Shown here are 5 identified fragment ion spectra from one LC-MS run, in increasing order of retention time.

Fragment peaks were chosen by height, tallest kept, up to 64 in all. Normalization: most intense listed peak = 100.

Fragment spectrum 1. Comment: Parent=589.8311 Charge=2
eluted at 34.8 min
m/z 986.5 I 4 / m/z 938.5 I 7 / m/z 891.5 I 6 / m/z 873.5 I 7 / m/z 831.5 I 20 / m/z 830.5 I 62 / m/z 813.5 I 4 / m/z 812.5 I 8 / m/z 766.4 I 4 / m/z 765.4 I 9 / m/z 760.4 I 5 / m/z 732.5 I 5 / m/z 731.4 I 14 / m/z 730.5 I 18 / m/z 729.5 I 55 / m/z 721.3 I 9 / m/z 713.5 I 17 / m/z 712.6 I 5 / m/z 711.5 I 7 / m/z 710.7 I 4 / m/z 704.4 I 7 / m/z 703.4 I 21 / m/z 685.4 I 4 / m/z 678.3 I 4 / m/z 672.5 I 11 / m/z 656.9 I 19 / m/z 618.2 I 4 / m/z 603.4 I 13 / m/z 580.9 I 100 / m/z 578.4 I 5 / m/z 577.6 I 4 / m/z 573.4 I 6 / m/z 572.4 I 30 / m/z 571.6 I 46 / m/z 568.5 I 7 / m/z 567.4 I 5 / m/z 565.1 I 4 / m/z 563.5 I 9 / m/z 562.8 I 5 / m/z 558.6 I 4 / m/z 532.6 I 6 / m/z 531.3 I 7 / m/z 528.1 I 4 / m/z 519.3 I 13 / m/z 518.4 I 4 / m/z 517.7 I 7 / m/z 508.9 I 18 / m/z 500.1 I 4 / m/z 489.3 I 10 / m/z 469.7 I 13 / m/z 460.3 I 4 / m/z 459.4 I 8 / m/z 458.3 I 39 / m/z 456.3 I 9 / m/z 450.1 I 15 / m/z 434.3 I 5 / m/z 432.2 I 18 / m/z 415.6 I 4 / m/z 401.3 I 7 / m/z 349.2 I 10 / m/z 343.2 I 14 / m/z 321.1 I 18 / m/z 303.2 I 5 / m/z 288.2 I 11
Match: GSGFTGTLGLLR
Match confidence: 99%
Precursor error: +1.8 ppm
Cleavages seen: 6 of 11
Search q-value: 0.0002
Ions assigned:
m/z 986.5 I 4 b11-H2O / m/z 938.5 I 7 n/a / m/z 891.5 I 6 b10 / m/z 873.5 I 7 b10-H2O / m/z 831.5 I 20 y8 13C / m/z 830.5 I 62 y8 / m/z 813.5 I 4 n/a / m/z 812.5 I 8 y8-H2O / m/z 766.4 I 4 n/a / m/z 765.4 I 9 n/a / m/z 760.4 I 5 b9-H2O / m/z 732.5 I 5 n/a / m/z 731.4 I 14 n/a / m/z 730.5 I 18 y7 13C / m/z 729.5 I 55 y7 / m/z 721.3 I 9 b8 / m/z 713.5 I 17 n/a / m/z 712.6 I 5 n/a / m/z 711.5 I 7 y7-H2O / m/z 710.7 I 4 n/a / m/z 704.4 I 7 b8-H2O 13C / m/z 703.4 I 21 b8-H2O / m/z 685.4 I 4 n/a / m/z 678.3 I 4 n/a / m/z 672.5 I 11 y6 / m/z 656.9 I 19 n/a / m/z 618.2 I 4 n/a / m/z 603.4 I 13 n/a / m/z 580.9 I 100 prec-H2O++ / m/z 578.4 I 5 n/a / m/z 577.6 I 4 n/a / m/z 573.4 I 6 n/a / m/z 572.4 I 30 n/a / m/z 571.6 I 46 n/a / m/z 568.5 I 7 n/a / m/z 567.4 I 5 n/a / m/z 565.1 I 4 n/a / m/z 563.5 I 9 n/a / m/z 562.8 I 5 n/a / m/z 558.6 I 4 n/a / m/z 532.6 I 6 n/a / m/z 531.3 I 7 n/a / m/z 528.1 I 4 n/a / m/z 519.3 I 13 n/a / m/z 518.4 I 4 n/a / m/z 517.7 I 7 n/a / m/z 508.9 I 18 y10-H2O++ / m/z 500.1 I 4 n/a / m/z 489.3 I 10 b6-H2O or y9++ / m/z 469.7 I 13 n/a / m/z 460.3 I 4 n/a / m/z 459.4 I 8 y4 13C / m/z 458.3 I 39 y4 / m/z 456.3 I 9 n/a / m/z 450.1 I 15 b5 / m/z 434.3 I 5 n/a / m/z 432.2 I 18 b5-H2O / m/z 415.6 I 4 n/a / m/z 401.3 I 7 y3 / m/z 349.2 I 10 b4 / m/z 343.2 I 14 n/a / m/z 321.1 I 18 a4 / m/z 303.2 I 5 n/a / m/z 288.2 I 11 y2

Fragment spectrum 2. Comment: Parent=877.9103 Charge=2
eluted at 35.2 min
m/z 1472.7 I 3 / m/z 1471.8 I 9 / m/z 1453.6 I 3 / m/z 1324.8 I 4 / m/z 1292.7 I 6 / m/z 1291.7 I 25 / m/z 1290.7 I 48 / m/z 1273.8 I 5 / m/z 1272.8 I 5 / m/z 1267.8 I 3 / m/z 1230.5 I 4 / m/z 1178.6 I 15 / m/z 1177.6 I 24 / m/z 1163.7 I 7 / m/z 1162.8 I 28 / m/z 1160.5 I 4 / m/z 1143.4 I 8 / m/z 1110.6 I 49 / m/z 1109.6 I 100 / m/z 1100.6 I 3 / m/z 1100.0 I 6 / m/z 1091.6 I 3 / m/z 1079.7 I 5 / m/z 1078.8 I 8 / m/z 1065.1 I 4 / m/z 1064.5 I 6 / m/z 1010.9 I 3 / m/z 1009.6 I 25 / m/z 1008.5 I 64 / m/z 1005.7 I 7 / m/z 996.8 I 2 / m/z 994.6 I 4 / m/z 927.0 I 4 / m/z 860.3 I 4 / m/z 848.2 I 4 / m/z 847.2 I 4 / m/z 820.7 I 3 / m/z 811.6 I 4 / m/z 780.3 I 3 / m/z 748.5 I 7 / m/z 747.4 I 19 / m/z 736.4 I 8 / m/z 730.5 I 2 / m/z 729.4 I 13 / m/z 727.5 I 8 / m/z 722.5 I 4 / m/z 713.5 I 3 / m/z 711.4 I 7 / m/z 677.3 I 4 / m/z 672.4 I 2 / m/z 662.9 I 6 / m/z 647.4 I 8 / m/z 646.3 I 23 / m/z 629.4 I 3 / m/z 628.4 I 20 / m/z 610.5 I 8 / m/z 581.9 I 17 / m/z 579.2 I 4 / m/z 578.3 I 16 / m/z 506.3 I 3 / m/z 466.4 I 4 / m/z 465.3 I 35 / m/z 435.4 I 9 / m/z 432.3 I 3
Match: TGSGETITPSFVLPM[+15.9949]DS
Match confidence: 90%
Precursor error: -1.1 ppm
Cleavages seen: 6 of 16
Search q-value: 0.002
Ions assigned:
m/z 1472.7 I 3 n/a / m/z 1471.8 I 9 n/a / m/z 1453.6 I 3 n/a / m/z 1324.8 I 4 n/a / m/z 1292.7 I 6 n/a / m/z 1291.7 I 25 b13 13C / m/z 1290.7 I 48 b13 / m/z 1273.8 I 5 b13-H2O 13C / m/z 1272.8 I 5 b13-H2O / m/z 1267.8 I 3 n/a / m/z 1230.5 I 4 n/a / m/z 1178.6 I 15 b12 13C / m/z 1177.6 I 24 b12 / m/z 1163.7 I 7 n/a / m/z 1162.8 I 28 n/a / m/z 1160.5 I 4 n/a / m/z 1143.4 I 8 n/a / m/z 1110.6 I 49 y10 13C / m/z 1109.6 I 100 y10 / m/z 1100.6 I 3 n/a / m/z 1100.0 I 6 n/a / m/z 1091.6 I 3 y10-H2O / m/z 1079.7 I 5 n/a / m/z 1078.8 I 8 n/a / m/z 1065.1 I 4 n/a / m/z 1064.5 I 6 n/a / m/z 1010.9 I 3 n/a / m/z 1009.6 I 25 y9 13C / m/z 1008.5 I 64 y9 / m/z 1005.7 I 7 n/a / m/z 996.8 I 2 n/a / m/z 994.6 I 4 n/a / m/z 927.0 I 4 n/a / m/z 860.3 I 4 n/a / m/z 848.2 I 4 n/a / m/z 847.2 I 4 n/a / m/z 820.7 I 3 n/a / m/z 811.6 I 4 n/a / m/z 780.3 I 3 n/a / m/z 748.5 I 7 b8 13C / m/z 747.4 I 19 b8 / m/z 736.4 I 8 n/a / m/z 730.5 I 2 b8-H2O 13C / m/z 729.4 I 13 b8-H2O / m/z 727.5 I 8 n/a / m/z 722.5 I 4 n/a / m/z 713.5 I 3 n/a / m/z 711.4 I 7 n/a / m/z 677.3 I 4 y6 / m/z 672.4 I 2 n/a / m/z 662.9 I 6 n/a / m/z 647.4 I 8 b7 13C / m/z 646.3 I 23 b7 / m/z 629.4 I 3 n/a / m/z 628.4 I 20 b7-H2O / m/z 610.5 I 8 n/a / m/z 581.9 I 17 n/a / m/z 579.2 I 4 y5 13C / m/z 578.3 I 16 y5 / m/z 506.3 I 3 n/a / m/z 466.4 I 4 y4 13C / m/z 465.3 I 35 y4 / m/z 435.4 I 9 n/a / m/z 432.3 I 3 b5

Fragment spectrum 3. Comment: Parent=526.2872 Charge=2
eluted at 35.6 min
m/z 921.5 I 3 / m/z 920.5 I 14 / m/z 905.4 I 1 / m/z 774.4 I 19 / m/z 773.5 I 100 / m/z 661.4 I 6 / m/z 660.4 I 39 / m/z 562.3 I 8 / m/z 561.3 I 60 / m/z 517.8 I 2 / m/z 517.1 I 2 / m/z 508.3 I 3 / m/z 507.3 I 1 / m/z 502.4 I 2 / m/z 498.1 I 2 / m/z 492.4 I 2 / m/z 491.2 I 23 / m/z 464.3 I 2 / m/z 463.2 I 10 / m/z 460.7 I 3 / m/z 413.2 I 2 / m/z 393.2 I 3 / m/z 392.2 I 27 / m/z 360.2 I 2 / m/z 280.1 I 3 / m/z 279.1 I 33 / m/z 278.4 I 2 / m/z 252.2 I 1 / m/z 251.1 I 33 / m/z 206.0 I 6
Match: MFLVPSVMK
Match confidence: 99%
Precursor error: -0.7 ppm
Cleavages seen: 6 of 8
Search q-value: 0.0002
Ions assigned:
m/z 921.5 I 3 y8 13C / m/z 920.5 I 14 y8 / m/z 905.4 I 1 b8 / m/z 774.4 I 19 b7 / m/z 773.5 I 100 y7 / m/z 661.4 I 6 y6 13C / m/z 660.4 I 39 y6 / m/z 562.3 I 8 y5 13C / m/z 561.3 I 60 y5 / m/z 517.8 I 2 n/a / m/z 517.1 I 2 n/a / m/z 508.3 I 3 n/a / m/z 507.3 I 1 n/a / m/z 502.4 I 2 n/a / m/z 498.1 I 2 n/a / m/z 492.4 I 2 b4 13C / m/z 491.2 I 23 b4 / m/z 464.3 I 2 n/a / m/z 463.2 I 10 a4 / m/z 460.7 I 3 y8++ / m/z 413.2 I 2 n/a / m/z 393.2 I 3 b3 13C / m/z 392.2 I 27 b3 / m/z 360.2 I 2 y3-NH3 / m/z 280.1 I 3 n/a / m/z 279.1 I 33 b2 / m/z 278.4 I 2 n/a / m/z 252.2 I 1 n/a / m/z 251.1 I 33 a2 / m/z 206.0 I 6 n/a

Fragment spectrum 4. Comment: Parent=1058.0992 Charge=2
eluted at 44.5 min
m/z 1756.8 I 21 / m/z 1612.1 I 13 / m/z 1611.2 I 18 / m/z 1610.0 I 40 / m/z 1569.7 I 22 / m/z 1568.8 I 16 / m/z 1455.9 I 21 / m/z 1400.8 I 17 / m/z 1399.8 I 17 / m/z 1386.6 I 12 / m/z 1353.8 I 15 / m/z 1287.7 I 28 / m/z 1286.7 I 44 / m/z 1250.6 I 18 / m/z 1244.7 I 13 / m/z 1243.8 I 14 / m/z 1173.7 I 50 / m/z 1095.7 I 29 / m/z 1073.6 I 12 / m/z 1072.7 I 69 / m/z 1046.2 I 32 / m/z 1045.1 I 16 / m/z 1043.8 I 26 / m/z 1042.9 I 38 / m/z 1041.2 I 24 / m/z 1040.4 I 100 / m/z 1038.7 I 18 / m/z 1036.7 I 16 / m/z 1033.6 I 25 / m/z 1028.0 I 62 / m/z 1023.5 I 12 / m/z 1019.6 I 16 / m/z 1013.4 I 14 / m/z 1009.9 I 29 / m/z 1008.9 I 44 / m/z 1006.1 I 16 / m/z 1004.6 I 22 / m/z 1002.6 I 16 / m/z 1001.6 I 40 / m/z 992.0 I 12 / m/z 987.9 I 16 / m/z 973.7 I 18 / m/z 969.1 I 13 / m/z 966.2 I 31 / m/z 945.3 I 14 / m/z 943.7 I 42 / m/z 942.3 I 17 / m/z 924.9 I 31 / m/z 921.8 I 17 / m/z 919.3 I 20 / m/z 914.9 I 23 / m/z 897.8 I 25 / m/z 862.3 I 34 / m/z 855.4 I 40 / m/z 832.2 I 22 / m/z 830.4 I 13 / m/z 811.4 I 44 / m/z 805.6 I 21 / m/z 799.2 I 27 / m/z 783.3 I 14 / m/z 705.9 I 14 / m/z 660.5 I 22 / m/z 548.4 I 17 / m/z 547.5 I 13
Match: VTAYAPLLLTAQNVIDASVR
Match confidence: 90%
Precursor error: +4.9 ppm
Cleavages seen: 9 of 19
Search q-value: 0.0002
Ions assigned:
m/z 1756.8 I 21 n/a / m/z 1612.1 I 13 n/a / m/z 1611.2 I 18 y15 13C / m/z 1610.0 I 40 y15 / m/z 1569.7 I 22 n/a / m/z 1568.8 I 16 b15 / m/z 1455.9 I 21 b14 / m/z 1400.8 I 17 y13 13C / m/z 1399.8 I 17 y13 / m/z 1386.6 I 12 n/a / m/z 1353.8 I 15 n/a / m/z 1287.7 I 28 y12 13C / m/z 1286.7 I 44 y12 / m/z 1250.6 I 18 n/a / m/z 1244.7 I 13 n/a / m/z 1243.8 I 14 n/a / m/z 1173.7 I 50 y11 / m/z 1095.7 I 29 n/a / m/z 1073.6 I 12 y10 13C / m/z 1072.7 I 69 y10 / m/z 1046.2 I 32 n/a / m/z 1045.1 I 16 n/a / m/z 1043.8 I 26 n/a / m/z 1042.9 I 38 n/a / m/z 1041.2 I 24 n/a / m/z 1040.4 I 100 n/a / m/z 1038.7 I 18 n/a / m/z 1036.7 I 16 n/a / m/z 1033.6 I 25 n/a / m/z 1028.0 I 62 n/a / m/z 1023.5 I 12 n/a / m/z 1019.6 I 16 n/a / m/z 1013.4 I 14 n/a / m/z 1009.9 I 29 n/a / m/z 1008.9 I 44 y19++ / m/z 1006.1 I 16 n/a / m/z 1004.6 I 22 n/a / m/z 1002.6 I 16 y9 13C / m/z 1001.6 I 40 y9 / m/z 992.0 I 12 n/a / m/z 987.9 I 16 n/a / m/z 973.7 I 18 n/a / m/z 969.1 I 13 n/a / m/z 966.2 I 31 n/a / m/z 945.3 I 14 n/a / m/z 943.7 I 42 n/a / m/z 942.3 I 17 n/a / m/z 924.9 I 31 n/a / m/z 921.8 I 17 n/a / m/z 919.3 I 20 n/a / m/z 914.9 I 23 n/a / m/z 897.8 I 25 n/a / m/z 862.3 I 34 n/a / m/z 855.4 I 40 n/a / m/z 832.2 I 22 n/a / m/z 830.4 I 13 n/a / m/z 811.4 I 44 n/a / m/z 805.6 I 21 y15++ / m/z 799.2 I 27 n/a / m/z 783.3 I 14 n/a / m/z 705.9 I 14 n/a / m/z 660.5 I 22 y6 / m/z 548.4 I 17 n/a / m/z 547.5 I 13 y5

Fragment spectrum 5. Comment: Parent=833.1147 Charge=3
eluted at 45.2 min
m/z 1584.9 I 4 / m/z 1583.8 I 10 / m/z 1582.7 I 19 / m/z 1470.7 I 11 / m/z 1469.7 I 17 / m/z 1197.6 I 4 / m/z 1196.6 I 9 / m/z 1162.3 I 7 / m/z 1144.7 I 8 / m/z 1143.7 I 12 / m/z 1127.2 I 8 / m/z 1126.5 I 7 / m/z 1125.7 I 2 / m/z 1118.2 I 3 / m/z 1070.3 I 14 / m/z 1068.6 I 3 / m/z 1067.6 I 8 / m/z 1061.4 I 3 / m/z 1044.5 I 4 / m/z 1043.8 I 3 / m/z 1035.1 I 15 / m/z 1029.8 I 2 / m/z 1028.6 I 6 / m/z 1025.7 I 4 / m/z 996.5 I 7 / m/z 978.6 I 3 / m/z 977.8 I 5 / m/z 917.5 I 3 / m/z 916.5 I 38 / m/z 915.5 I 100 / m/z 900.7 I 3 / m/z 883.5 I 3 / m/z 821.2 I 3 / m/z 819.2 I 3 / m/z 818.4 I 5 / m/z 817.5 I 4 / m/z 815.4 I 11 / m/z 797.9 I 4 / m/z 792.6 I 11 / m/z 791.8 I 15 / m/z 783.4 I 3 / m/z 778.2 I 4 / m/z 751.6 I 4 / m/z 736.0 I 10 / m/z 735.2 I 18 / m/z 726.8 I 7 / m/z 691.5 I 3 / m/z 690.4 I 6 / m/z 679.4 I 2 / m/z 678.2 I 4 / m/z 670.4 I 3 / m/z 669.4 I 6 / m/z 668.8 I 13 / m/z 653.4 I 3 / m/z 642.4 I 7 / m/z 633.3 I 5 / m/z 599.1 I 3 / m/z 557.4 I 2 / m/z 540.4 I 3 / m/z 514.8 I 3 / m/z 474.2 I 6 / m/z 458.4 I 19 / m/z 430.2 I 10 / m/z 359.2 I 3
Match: AAGLLNLDDLAESADIPQFLAIAR
Match confidence: 99%
Precursor error: -0.1 ppm
Cleavages seen: 13 of 23
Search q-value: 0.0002
Ions assigned:
m/z 1584.9 I 4 n/a / m/z 1583.8 I 10 b16 13C / m/z 1582.7 I 19 b16 / m/z 1470.7 I 11 b15 13C / m/z 1469.7 I 17 b15 / m/z 1197.6 I 4 n/a / m/z 1196.6 I 9 b12 or y11-H2O / m/z 1162.3 I 7 b23++ / m/z 1144.7 I 8 y10 13C / m/z 1143.7 I 12 y10 / m/z 1127.2 I 8 n/a / m/z 1126.5 I 7 n/a / m/z 1125.7 I 2 n/a / m/z 1118.2 I 3 n/a / m/z 1070.3 I 14 b21++ / m/z 1068.6 I 3 b11 13C / m/z 1067.6 I 8 b11 / m/z 1061.4 I 3 n/a / m/z 1044.5 I 4 n/a / m/z 1043.8 I 3 n/a / m/z 1035.1 I 15 n/a / m/z 1029.8 I 2 y9 13C / m/z 1028.6 I 6 y9 / m/z 1025.7 I 4 n/a / m/z 996.5 I 7 b10 / m/z 978.6 I 3 n/a / m/z 977.8 I 5 n/a / m/z 917.5 I 3 n/a / m/z 916.5 I 38 y8 13C / m/z 915.5 I 100 y8 / m/z 900.7 I 3 n/a / m/z 883.5 I 3 b9 / m/z 821.2 I 3 n/a / m/z 819.2 I 3 n/a / m/z 818.4 I 5 y7 / m/z 817.5 I 4 n/a / m/z 815.4 I 11 n/a / m/z 797.9 I 4 n/a / m/z 792.6 I 11 n/a / m/z 791.8 I 15 b16++ / m/z 783.4 I 3 n/a / m/z 778.2 I 4 n/a / m/z 751.6 I 4 n/a / m/z 736.0 I 10 n/a / m/z 735.2 I 18 b15++ / m/z 726.8 I 7 n/a / m/z 691.5 I 3 y6 13C / m/z 690.4 I 6 y6 / m/z 679.4 I 2 n/a / m/z 678.2 I 4 n/a / m/z 670.4 I 3 n/a / m/z 669.4 I 6 n/a / m/z 668.8 I 13 b14-H2O++ / m/z 653.4 I 3 b7 / m/z 642.4 I 7 n/a / m/z 633.3 I 5 b13-H2O++ / m/z 599.1 I 3 n/a / m/z 557.4 I 2 n/a / m/z 540.4 I 3 b6 / m/z 514.8 I 3 y9++ / m/z 474.2 I 6 n/a / m/z 458.4 I 19 y8++ / m/z 430.2 I 10 y4 / m/z 359.2 I 3 y3

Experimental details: Sample: Mycobacterium tuberculosis variant bovis BCG. The proteomes of membrane vesicles (extracellular vesicles) from Mycobacterium bovis BCG were compared between two culture conditions: static culture in Sauton's medium, used for vaccine production, and planktonic culture in Mueller-Hinton II broth. Two samples came from each condition. Experimental condition: strain: BCG; material: membrane vesicles; extract: SDS-PAGE in-gel tryptic digest. The digesting enzyme was trypsin. The experiment used LTQ Orbitrap Velos Pro as its mass spectrometer. Fragment tolerance: 0.5 m/z.